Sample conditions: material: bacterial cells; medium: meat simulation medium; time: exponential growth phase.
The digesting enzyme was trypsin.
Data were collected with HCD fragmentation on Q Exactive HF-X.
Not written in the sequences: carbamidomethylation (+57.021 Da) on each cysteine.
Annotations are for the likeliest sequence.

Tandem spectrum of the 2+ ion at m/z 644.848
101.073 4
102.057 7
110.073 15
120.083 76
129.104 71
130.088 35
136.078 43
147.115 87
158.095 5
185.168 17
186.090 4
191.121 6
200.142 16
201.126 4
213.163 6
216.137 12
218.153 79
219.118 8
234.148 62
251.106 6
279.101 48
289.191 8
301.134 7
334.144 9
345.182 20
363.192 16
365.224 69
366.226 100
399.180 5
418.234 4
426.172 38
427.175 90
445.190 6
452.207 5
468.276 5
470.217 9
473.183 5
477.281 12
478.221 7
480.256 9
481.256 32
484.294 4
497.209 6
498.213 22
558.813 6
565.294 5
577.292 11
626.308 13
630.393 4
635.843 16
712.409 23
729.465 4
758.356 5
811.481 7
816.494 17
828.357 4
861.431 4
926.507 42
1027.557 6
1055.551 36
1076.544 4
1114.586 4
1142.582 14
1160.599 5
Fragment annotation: 147.115: y1 | 234.148: y2 | 363.192: y3 | 478.221: y4 | 577.292: y5 | 481.256: y8++ | 1076.544: y9 | 213.163: b2 | 484.294: b4 | 712.409: b6 | 811.481: b7 | 926.507: b8 | 1055.551: b9 | 1142.582: b10 | 129.104: y1-H2O | 130.088: y1-NH3 | 216.137: y2-H2O | 345.182: y3-H2O | 185.168: a2 | 1027.557: a9 | 1114.586: a10 | 635.843: p-H2O++ | 102.057: imm E
Best hit: VIDRLDVDESK
Confidence in the match: 99%
Other possibilities: -
Mods: none
Explained intensity: 40%
Backbone bonds with an ion: 8 of 10
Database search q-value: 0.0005
Taxon: Brochothrix thermosphacta
Termini: one end was not made by the enzyme